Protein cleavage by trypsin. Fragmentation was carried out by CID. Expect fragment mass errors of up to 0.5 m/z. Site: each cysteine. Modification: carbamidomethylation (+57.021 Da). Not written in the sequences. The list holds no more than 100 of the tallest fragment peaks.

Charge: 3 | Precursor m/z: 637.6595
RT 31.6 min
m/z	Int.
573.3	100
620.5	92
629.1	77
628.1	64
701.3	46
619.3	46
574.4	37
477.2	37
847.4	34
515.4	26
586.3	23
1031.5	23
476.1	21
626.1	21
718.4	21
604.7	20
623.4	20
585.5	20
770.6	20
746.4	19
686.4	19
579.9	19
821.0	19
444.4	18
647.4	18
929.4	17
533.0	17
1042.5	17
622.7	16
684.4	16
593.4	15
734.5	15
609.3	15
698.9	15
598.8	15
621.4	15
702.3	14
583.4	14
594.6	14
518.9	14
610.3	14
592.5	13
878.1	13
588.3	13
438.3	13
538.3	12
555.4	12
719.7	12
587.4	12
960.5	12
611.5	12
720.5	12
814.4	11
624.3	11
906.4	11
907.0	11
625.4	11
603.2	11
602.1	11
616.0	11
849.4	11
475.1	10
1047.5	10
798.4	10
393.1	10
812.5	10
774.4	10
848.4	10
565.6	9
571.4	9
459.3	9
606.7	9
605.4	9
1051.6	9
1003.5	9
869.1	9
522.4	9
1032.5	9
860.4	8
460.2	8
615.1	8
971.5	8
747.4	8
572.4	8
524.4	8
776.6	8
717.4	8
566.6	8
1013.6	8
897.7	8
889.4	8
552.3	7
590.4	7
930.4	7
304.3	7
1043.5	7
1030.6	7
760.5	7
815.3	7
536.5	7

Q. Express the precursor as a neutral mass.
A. M = (m/z − 1.00728) × 3 = 1909.957 Da.

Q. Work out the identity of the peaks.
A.
- 444.4: y4+
- 515.4: y5+
- 586.3: y6+
- 746.4: y7+
- 847.4: y8+
- 1051.6: y10+
- 770.6: y14++
- 821.0: y15++
- 878.1: y16++
- 906.4: y17++
- 860.4: b8+
- 459.3: b9++
- 533.0: b10++
- 583.4: b11++
- 698.9: b13++
- 734.5: b14++
- 869.1: b17++ or y16-H2O++
- 747.4: y7+ isotope
- 848.4: y8+ isotope

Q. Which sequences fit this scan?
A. VGNTTHLHGFTCAAGVLR 99%

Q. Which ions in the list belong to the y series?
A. y4, y5, y6, y7, y8, y10, y14, y15, y16 and y17.